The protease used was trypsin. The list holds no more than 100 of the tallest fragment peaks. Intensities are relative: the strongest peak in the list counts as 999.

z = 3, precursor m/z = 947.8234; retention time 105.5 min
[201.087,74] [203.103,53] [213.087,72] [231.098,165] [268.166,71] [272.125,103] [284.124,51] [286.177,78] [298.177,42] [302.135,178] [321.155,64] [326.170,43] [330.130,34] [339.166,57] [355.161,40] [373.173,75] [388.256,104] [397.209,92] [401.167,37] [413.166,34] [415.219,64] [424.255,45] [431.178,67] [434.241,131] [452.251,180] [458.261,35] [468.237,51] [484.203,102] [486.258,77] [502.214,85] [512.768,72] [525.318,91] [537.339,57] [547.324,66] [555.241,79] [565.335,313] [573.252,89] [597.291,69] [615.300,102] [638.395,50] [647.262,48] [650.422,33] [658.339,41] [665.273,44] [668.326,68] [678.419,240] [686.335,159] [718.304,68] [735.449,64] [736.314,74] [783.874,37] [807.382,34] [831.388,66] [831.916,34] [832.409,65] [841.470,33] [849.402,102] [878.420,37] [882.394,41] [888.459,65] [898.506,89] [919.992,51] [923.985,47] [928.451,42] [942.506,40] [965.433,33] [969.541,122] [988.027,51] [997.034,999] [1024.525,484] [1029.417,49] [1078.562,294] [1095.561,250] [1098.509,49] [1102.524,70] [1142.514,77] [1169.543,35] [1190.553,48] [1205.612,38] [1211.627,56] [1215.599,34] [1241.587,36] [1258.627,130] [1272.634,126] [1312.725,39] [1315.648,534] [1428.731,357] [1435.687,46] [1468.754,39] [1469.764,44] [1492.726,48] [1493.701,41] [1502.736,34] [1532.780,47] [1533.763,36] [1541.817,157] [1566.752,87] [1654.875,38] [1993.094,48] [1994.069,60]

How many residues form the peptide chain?
27 residues in total.

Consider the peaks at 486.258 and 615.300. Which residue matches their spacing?
The difference is 129.042, which corresponds to glutamate (E), residue mass 129.043.

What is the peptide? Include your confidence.
AITEAEAYPGPSLIIGYAPC[Carbamidomethyl]ELHGIAK
Chance of being right: 0.99

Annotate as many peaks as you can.
EA internal at 201.087; TE-CO internal at 203.103; TE-H2O internal at 213.087; TE internal at 231.098; b3-H2O at 268.166; AEA internal at 272.125; TEA-H2O internal at 284.124; b3 at 286.177; PSL internal at 298.177; TEA internal at 302.135; EAE internal at 330.130; PGPS internal at 339.166; y4 at 388.256; b4-H2O at 397.209; EAEA internal at 401.167; b4 at 415.219; TEAE internal at 431.178; PGPSL internal at 452.251; a5 at 458.261; b5 at 486.258; y9²⁺ at 512.768; y5 at 525.318; PGPSLI internal at 565.335; b6-H2O at 597.291; b6 at 615.300; y6 at 638.395; a7 at 658.339; b7-H2O at 668.326; b7 at 686.335; b8-H2O at 831.388; b8 at 849.402; y17²⁺ at 919.992; b9-H2O at 928.451; y19-H2O²⁺ at 988.027; y19²⁺ at 997.034; y9 at 1024.525; y20²⁺ at 1078.562; y10 at 1095.561; b12-H2O at 1169.543; y23-NH3²⁺ at 1205.612; y11-NH3 at 1241.587; y11 at 1258.627; y12 at 1315.648; y13 at 1428.731; y14 at 1541.817